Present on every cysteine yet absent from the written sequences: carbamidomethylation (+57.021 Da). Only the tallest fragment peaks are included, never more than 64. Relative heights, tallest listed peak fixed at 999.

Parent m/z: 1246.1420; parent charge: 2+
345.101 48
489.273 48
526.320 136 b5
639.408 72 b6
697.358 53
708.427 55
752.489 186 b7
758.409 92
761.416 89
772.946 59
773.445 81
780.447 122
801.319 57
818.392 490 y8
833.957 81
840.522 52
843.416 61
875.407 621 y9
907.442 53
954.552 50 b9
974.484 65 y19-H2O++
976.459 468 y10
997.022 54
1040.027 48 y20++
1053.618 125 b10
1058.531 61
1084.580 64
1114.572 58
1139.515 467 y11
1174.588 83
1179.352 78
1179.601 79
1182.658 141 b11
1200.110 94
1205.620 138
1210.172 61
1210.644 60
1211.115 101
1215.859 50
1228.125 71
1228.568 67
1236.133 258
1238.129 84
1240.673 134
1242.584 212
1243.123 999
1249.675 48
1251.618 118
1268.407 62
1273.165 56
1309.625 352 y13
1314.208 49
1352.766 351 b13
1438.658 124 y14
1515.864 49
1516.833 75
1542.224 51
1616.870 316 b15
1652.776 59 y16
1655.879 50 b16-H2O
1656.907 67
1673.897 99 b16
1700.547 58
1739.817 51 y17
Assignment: ADLLILLSDVEGLYTGPPSDSTSK (99%)
Intensity explained: 49% | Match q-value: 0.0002 | Neutral mass: 2490.269 Da | Order not fixed by the main ion series: A1-L4, G12-L13, P17-K24

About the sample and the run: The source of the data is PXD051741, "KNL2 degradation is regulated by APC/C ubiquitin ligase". Biological source: Arabidopsis thaliana. Sample details: extract: IgG bead affinity purification, in-gel tryptic digest. The digest was prepared with trypsin. The measurements were made on maXis.